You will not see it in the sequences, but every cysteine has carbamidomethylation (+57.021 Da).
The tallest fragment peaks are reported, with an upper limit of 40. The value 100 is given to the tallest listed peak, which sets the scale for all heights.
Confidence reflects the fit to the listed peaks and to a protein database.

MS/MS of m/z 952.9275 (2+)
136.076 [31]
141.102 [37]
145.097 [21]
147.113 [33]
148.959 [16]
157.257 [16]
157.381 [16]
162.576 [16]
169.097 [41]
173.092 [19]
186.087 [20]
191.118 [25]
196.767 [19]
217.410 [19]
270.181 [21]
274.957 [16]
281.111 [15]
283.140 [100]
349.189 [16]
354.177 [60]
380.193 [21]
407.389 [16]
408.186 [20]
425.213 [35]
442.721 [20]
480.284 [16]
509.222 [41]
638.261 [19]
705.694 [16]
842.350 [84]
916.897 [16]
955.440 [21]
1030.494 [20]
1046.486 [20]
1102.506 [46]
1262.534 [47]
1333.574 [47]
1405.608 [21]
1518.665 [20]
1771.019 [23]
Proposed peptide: AFPANAACFLGFECAMK - 0.99
Modified residues: only the fixed ones; Chemical formula: C85H125N21O23S3; Calculated mass: 1903.8419 Da; Intensity explained: 55%; Cleavages seen: 10 of 16; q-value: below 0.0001; Measured neutral mass: 1903.840 Da; Residues the ladder does not order: A1-A4, N5-A6, G11-F12, A15-M16
Peak labels:
y1: 147.113
a2: 191.118
int. PAN: 283.140
y3: 349.189
int. PANA: 354.177
int. PANAA: 425.213
y4: 509.222
y5: 638.261
y7: 842.350
y8: 955.440
b10-NH3: 1046.486
y9: 1102.506
y10: 1262.534
y11: 1333.574
y13: 1518.665

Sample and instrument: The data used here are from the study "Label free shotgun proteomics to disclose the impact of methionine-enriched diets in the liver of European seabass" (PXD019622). Sample species: Dicentrarchus labrax. Sample details: material: liver; time: 85 days of feeding. Protease for the digest: trypsin. Data acquired on Q Exactive.